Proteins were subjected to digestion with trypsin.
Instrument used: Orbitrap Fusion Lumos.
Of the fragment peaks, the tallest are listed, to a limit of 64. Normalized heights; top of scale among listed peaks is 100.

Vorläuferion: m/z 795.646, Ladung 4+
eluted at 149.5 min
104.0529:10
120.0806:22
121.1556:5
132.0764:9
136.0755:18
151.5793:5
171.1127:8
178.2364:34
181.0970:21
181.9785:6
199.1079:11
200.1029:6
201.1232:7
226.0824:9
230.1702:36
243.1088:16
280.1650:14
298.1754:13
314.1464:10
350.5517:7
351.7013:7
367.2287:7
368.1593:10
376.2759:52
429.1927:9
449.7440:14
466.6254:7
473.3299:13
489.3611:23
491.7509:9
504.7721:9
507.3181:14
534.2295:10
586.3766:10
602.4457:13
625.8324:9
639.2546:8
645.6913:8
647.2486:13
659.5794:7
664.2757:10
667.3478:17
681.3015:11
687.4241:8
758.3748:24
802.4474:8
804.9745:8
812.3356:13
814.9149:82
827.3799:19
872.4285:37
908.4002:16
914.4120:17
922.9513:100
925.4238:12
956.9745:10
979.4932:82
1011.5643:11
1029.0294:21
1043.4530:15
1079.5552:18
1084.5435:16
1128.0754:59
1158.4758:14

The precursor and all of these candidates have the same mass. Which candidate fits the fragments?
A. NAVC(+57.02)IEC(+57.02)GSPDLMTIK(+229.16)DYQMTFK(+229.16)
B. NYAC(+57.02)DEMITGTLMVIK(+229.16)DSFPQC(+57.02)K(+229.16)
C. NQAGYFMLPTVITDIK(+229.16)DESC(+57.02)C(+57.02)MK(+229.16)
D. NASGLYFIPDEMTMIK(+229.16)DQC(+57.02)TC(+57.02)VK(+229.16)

Which one? C, NQAGYFMLPTVITDIK(+229.16)DESC(+57.02)C(+57.02)MK(+229.16). In terms of matched b and y ions, the counts are 1 for A, 1 for B, 21 for C and 1 for D.

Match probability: 99%
Peaks accounted for:
- 922.95: y11++
- 979.49: y12++
- 814.91: y9++
- 1128.08: y15++
- 376.28: y1
- 872.43: y10++
- 230.17: tag ion
- 758.37: y8++
- 120.08: immonium F
- 181.10: internal PT-H2O
- 1029.03: y13++
- 827.38: y4
- 136.08: immonium Y
- 1079.56: y14++
- 667.35: y3
- 914.41: y5
- 908.40: b8-NH3
- 243.11: b2
- 1043.45: y6
- 507.32: y2
- 1158.48: y7
- 280.17: internal PTV-H2O
- 298.18: internal PTV
- 812.34: b7
- 925.42: b8
- 681.30: b6
- 199.11: internal PT
- 314.15: b3
- 586.38: internal DIK(+229.16)
- 534.23: b5
- 664.28: b6-NH3
- 368.16: internal GYF
- 104.05: immonium M
- 226.08: b2-NH3
- 687.42: internal TDIK(+229.16)
- 171.11: internal PT-CO
- 201.12: internal TV
- 200.10: internal QA